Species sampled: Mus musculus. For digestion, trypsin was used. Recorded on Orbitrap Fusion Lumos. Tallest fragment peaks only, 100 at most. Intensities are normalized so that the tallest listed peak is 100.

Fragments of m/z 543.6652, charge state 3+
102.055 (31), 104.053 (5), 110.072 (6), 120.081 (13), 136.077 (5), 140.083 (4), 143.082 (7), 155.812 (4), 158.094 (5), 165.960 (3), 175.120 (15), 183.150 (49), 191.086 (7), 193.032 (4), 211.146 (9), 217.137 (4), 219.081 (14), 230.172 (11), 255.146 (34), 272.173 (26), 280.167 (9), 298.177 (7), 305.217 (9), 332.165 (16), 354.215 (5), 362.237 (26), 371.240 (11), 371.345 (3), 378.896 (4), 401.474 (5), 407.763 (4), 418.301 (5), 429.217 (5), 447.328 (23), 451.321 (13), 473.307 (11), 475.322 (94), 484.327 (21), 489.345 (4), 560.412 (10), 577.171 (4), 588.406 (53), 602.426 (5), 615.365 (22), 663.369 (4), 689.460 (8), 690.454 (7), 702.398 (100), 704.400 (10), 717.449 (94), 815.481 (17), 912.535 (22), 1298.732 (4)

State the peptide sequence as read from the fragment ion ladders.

Precursor record: m/z 543.6652 | charge 3+ | neutral mass 1627.974 Da.

y ions read from the C-terminal end; the starting point is water plus a proton (19.018):
y1 175.120: +156.102 = R
y2 272.173: +97.053 = P
y3 371.240: +99.067 = V
y4 484.327: +113.087 = L/I
y5 615.365: +131.038 = M
y6 702.398: +87.033 = S
y7 815.481: +113.083 = L/I
y8 912.535: +97.054 = P
Gap between the last y ion and the whole peptide (MH+): 716.45 = a gap, not read here

b series, read from the N-terminus, starting from a proton (1.007):
b1 362.237: +361.230 = G with the terminal +304.21
b2 475.322: +113.085 = L/I
b3 588.406: +113.084 = L/I
b4 717.449: +129.043 = E

The peptide comes out as (tmtpro)-GLIEPISMIVPR, calculated mass 1627.966 Da. These steps cannot tell L from I.

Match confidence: 99%
Fragment matches: y1 (175.120), y2 (272.173), y3 (371.240), y4 (484.327), y5 (615.365), y6 (702.398), y7 (815.481), y8 (912.535), b1 (362.237), b2 (475.322), b3 (588.406), b4 (717.449), y1-NH3 (158.094), y2-NH3 (255.146), y3-NH3 (354.215), a2 (447.328), a3 (560.412), int. PI-CO (183.150), int. SM-CO (191.086), int. PI (211.146), int. SM (219.081), int. PIS-H2O (280.167), int. PIS (298.177), int. ISM (332.165), int. PISM (429.217), Imm-E (102.055), Imm-M (104.053), whole tag (305.217)